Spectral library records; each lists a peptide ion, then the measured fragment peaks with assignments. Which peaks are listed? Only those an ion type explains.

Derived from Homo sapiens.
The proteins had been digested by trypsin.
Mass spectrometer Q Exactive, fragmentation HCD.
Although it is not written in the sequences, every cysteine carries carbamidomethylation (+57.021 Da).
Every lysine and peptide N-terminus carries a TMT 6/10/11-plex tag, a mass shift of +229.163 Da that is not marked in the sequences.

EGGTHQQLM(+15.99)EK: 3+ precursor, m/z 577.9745
230.1700 / 751 whole tag; 356.1849 / 374 b5²⁺; 359.2126 / 116 b1; 376.2755 / 498 y1; 420.2139 / 999 b6²⁺
473.2573 / 212 b3; 475.7325 / 136 b7-NH3²⁺; 484.2432 / 370 b7²⁺; 505.3177 / 413 y2; 546.3088 / 282 a4
574.3040 / 810 b4; 588.3557 / 885 y3-CH4SO; 652.3547 / 159 y3; 683.3685 / 222 a5; 701.4388 / 511 y4-CH4SO
711.3634 / 594 b5; 829.5011 / 184 y5-CH4SO; 839.4225 / 162 b6
Confidence in the match: secure